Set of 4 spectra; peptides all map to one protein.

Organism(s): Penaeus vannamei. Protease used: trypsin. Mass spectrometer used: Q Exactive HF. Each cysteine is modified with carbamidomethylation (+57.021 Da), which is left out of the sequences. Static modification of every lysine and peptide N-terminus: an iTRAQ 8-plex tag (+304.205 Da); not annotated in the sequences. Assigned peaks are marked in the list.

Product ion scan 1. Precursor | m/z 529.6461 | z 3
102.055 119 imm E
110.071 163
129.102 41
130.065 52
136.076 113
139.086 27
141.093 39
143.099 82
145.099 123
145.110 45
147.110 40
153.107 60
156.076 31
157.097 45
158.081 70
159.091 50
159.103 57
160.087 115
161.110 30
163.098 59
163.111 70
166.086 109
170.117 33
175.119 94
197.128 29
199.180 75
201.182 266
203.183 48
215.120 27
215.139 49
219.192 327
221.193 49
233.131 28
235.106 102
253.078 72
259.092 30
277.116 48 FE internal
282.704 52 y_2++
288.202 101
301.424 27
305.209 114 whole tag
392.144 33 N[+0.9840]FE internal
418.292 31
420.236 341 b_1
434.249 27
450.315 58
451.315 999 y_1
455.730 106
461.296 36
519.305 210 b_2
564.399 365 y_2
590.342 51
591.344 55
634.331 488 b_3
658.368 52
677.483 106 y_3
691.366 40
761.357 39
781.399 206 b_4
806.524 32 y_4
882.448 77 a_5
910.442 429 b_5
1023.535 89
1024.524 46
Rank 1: DVN[+0.9840]FELIK
Posterior probability: 0.99
Close rivals: none

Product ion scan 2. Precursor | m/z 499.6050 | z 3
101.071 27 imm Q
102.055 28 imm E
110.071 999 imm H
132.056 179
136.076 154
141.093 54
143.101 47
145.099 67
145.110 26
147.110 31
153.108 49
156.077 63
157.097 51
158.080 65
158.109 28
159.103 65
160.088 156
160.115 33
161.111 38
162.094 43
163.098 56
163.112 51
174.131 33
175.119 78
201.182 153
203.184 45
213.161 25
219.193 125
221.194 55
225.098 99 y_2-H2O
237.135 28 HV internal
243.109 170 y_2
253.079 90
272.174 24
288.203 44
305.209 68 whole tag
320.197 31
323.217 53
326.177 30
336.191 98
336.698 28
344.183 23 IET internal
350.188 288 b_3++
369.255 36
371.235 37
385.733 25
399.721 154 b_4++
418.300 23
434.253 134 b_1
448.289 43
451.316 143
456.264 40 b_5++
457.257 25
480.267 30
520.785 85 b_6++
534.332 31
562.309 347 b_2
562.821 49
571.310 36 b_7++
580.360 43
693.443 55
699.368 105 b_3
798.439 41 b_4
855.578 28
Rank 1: EQHVIETLHS
Posterior probability: 0.99
Close rivals: none

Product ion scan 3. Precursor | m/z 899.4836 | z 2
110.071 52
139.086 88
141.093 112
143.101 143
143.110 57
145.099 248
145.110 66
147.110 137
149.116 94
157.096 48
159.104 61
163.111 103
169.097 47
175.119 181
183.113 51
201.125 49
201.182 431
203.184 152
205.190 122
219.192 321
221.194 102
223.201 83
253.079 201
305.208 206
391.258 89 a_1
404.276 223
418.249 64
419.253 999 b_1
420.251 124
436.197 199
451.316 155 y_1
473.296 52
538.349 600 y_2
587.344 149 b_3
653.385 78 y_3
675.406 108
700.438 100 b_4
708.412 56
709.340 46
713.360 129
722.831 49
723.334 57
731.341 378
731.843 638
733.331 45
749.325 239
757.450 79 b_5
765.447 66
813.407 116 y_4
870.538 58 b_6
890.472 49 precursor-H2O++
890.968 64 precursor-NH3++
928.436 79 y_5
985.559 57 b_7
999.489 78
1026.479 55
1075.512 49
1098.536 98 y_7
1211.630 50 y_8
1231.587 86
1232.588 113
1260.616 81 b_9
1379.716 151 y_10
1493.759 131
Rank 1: NPALGIDCN[+0.9840]SK
Posterior probability: 0.99
Close rivals: none

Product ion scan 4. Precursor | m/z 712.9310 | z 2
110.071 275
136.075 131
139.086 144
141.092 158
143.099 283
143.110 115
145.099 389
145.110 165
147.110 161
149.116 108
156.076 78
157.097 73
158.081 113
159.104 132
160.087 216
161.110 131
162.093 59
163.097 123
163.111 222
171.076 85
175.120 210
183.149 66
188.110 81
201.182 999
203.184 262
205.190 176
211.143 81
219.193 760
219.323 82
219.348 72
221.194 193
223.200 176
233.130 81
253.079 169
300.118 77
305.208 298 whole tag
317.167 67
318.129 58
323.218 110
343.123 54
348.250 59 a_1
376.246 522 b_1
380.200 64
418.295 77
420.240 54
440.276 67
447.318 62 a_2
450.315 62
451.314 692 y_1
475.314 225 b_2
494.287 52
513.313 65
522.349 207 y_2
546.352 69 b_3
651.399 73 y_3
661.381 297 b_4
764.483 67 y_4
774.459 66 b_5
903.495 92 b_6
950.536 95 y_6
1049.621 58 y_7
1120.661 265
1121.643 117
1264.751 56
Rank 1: AVADLEAK
Posterior probability: 0.99
Close rivals: none

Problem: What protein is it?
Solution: T-complex protein 1 subunit epsilon (C7M84_020923, A0A3R7P4W6).

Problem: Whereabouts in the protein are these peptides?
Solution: AVADLEAK (195-202), DVNFELIK (203-210), NPALGIDCNSK (486-496), EQHVIETLHS (503-512).

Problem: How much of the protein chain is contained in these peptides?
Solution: 7% of the sequence (37 out of 540 residues).